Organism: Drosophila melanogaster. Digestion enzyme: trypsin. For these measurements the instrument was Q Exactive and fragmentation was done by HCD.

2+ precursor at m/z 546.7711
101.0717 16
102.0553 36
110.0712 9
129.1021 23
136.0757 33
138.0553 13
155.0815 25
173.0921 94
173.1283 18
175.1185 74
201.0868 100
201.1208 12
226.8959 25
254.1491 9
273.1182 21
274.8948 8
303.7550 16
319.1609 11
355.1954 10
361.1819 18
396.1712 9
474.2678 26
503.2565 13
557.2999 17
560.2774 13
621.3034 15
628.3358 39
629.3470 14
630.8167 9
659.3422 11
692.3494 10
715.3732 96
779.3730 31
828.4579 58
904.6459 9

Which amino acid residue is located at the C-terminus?
R (arginine).

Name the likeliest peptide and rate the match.
AELSAM(ox)LADR - confident

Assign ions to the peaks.
mz,ion
201.0868,b2
715.3732,y7-CH4SO
173.0921,a2
175.1185,y1
828.4579,y8-CH4SO
102.0553,imm E
779.3730,y7
474.2678,y4
273.1182,y2-NH3
361.1819,y3
621.3034,y5
692.3494,y6